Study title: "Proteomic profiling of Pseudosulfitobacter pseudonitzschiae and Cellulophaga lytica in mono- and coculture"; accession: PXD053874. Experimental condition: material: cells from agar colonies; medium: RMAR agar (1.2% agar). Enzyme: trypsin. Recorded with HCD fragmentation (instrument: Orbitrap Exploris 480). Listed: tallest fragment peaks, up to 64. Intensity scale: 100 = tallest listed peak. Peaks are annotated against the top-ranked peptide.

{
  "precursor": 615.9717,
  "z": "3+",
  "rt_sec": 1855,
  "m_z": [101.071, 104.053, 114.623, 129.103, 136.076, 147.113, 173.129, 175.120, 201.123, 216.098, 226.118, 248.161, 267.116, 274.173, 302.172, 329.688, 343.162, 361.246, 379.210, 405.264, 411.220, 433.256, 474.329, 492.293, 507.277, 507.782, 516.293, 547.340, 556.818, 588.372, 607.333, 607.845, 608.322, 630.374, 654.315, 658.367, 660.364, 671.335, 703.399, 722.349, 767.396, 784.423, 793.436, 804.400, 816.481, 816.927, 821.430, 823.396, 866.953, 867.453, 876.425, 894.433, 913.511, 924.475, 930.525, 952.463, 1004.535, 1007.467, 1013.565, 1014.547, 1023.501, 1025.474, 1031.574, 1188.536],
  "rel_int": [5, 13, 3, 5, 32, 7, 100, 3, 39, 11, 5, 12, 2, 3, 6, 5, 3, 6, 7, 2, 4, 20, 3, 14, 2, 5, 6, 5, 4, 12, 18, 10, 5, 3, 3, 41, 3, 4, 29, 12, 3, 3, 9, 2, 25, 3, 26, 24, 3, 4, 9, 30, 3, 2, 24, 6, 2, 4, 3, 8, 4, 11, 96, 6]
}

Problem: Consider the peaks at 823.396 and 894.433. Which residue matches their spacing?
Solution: The separation is 71.037, consistent with alanine (A) at residue mass 71.037.

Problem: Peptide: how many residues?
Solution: 15 amino acid residues.

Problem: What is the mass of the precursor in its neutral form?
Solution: 1844.893 Da, i.e. (m/z − 1.00728) × 3.

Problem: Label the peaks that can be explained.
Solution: {"y1 +R": 175.120, "y3 +GF": 379.210, "y4 +I": 492.293, "y6 +DD": 722.349, "y7 +T": 823.396, "y8 +A": 894.433, "y9 +M": 1025.474, "y10 +Y": 1188.536, "b3 +RYL": 433.256, "b5 +PQ": 658.367, "b5(2+)": 329.688, "b6 +Y": 821.430, "b6(2+)": 411.220, "b7 +M": 952.463, "b8 +A": 1023.501, "y8-H2O": 876.425, "y9-H2O": 1007.467, "b6-NH3": 804.400, "a3": 405.264, "a5": 630.374, "a6": 793.436, "a7": 924.475, "immonium Q": 101.071, "immonium M": 104.053, "immonium Y": 136.076}

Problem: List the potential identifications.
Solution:
  RYLPQYMATDDIGFR 99%

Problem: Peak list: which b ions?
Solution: b3, b5, b6, b7 and b8.

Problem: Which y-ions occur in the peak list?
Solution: y1, y3, y4, y6, y7, y8, y9 and y10.

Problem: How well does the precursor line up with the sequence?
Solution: Since the calculated m/z is 615.9699, the error works out to +2.9 ppm.

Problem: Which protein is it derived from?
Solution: Gliding motility-associated lipoprotein GldJ (Celly_2068, F0REB5, Cellulophaga lytica), residues 518 to 532.